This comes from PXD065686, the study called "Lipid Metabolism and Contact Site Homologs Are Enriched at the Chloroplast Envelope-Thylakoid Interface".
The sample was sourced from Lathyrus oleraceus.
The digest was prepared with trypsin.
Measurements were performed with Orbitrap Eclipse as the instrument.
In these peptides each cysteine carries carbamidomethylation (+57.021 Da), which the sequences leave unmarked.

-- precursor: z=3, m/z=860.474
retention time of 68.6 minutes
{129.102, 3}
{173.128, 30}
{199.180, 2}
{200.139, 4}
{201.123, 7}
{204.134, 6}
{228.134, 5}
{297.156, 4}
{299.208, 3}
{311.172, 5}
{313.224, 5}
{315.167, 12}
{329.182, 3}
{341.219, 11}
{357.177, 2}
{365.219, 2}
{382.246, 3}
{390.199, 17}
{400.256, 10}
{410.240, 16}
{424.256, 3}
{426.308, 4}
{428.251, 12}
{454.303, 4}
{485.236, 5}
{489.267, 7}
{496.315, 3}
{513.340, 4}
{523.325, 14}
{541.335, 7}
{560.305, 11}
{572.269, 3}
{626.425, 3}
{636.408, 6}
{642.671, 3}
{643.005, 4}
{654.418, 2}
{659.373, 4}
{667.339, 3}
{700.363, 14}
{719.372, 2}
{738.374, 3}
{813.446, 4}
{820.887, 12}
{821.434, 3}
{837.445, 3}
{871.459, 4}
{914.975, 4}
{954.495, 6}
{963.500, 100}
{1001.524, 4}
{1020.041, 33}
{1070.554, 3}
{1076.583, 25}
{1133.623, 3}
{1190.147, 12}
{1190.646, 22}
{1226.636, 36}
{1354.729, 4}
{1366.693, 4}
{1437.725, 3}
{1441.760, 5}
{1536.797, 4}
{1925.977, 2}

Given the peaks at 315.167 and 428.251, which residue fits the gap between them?
Gap 113.084: leucine or isoleucine (L/I), residue mass 113.084.

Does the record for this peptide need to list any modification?
Nope.

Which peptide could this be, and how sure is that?
TVGGIILPSTAQSKPQGGEVVAVGEGK
Assignment confidence: firm

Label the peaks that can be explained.
129.102 y1-H2O+, 173.128 a2+, 201.123 b2+, 204.134 y2+, 228.134 GGI internal, 297.156 b4-H2O+, 315.167 b4+, 341.219 GGII internal, 357.177 PSTA internal, 390.199 y4+, 400.256 a5+, 410.240 b5-H2O+, 428.251 b5+, 485.236 PSTAQ internal, 489.267 y5+, 513.340 a6+, 523.325 b6-H2O+, 541.335 b6+, 560.305 y6+, 572.269 PSTAQS internal, 626.425 a7+, 636.408 b7-H2O+, 654.418 b7+, 659.373 y7+, 871.459 y18++, 914.975 y19++, 954.495 y20-H2O++, 963.500 y20++, 1001.524 y11+, 1020.041 y21++, 1076.583 y22++, 1190.147 y25++, 1190.646 y25++ isotope, 1226.636 y13+, 1354.729 y14+, 1441.760 y15+, 1925.977 y20+

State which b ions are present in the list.
b2, b4, b5, b6 and b7.

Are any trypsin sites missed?
No, none.

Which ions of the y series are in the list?
y2, y4, y5, y6, y7, y11, y13, y14, y15, y18, y19, y20, y21, y22 and y25.